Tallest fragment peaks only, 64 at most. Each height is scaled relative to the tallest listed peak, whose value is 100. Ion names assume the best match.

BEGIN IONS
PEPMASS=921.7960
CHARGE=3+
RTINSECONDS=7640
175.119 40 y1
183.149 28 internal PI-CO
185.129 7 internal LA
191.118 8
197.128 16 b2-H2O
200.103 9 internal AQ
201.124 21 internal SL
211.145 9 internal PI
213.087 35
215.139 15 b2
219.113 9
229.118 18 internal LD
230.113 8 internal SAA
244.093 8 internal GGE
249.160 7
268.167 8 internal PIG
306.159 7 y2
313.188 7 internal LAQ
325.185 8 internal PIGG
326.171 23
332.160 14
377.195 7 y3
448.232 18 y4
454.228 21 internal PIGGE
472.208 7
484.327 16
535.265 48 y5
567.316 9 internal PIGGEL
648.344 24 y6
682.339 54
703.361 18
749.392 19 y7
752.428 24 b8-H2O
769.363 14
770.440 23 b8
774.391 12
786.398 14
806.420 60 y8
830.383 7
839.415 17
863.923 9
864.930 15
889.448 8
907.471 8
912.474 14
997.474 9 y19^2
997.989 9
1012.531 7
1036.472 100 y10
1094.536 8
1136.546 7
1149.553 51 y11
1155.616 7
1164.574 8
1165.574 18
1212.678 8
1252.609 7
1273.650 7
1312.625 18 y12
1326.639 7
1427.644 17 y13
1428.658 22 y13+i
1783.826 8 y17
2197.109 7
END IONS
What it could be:
- LTSLAQGVPIGGELDYLDDGTISAAMR: 0.99
Modifications: none
Elemental formula: C119H195N31O42S
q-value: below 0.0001
Source protein: Recombination protein RecR (recR, Q5LMJ4)
Protein's organism: Ruegeria pomeroyi

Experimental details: The study's record names Alteromonas macleodii and Ruegeria pomeroyi DSS-3. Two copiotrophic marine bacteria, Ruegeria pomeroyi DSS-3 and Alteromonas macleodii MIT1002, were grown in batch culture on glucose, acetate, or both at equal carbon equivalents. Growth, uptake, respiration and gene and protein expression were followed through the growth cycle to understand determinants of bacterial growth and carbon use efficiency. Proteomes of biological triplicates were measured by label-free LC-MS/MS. The sample: strain: DSS-3; material: cells; medium: acetate. Digest: trypsin. MS used: Orbitrap Fusion.